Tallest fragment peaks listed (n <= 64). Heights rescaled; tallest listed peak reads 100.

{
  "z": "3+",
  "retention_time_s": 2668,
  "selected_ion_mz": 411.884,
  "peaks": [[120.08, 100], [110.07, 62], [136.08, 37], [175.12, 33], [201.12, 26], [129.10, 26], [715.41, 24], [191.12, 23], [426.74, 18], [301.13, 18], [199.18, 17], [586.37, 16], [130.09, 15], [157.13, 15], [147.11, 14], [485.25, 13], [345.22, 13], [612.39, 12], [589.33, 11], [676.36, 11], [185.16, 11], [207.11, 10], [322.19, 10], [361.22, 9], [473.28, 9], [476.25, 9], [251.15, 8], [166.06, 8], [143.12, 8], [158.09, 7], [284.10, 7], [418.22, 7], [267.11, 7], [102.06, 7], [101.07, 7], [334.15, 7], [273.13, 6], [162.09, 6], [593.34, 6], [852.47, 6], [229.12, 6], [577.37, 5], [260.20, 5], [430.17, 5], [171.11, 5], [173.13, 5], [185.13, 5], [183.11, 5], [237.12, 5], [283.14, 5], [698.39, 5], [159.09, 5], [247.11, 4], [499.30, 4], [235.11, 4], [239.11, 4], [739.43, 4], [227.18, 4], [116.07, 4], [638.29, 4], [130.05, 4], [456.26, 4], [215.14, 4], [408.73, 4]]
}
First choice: AFYHELQAVR
Posterior probability: 99%
Runners-up: n/a
Mods: none; Molecular formula: C57H84N16O15; Theoretical neutral mass: 1232.6302 Da; Matched intensity: 56%; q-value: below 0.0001; Observed mass: 1232.630 Da; Order not shown by the fragments: A1-Y3, A8-V9
Fragment matches: Imm-Q = 101.07, Imm-E = 102.06, Imm-H = 110.07, Imm-F = 120.08, Imm-Y = 136.08, int(AV-CO) = 143.12, y1-NH3 = 158.09, int(AV) = 171.11, y1 = 175.12, a2 = 191.12, int(HE-CO) = 239.11, int(HE) = 267.11, int(YH-CO) = 273.13, int(YH) = 301.13, y3 = 345.22, y7-NH3++ = 418.22, y7++ = 426.74, int(YHE) = 430.17, y4-NH3 = 456.26, y4 = 473.28, y5 = 586.37, y6-NH3 = 698.39, y6 = 715.41, y7 = 852.47

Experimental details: The biological source of the sample is Drosophila melanogaster. Digestion: trypsin. MS/MS on Q Exactive, fragmentation by HCD.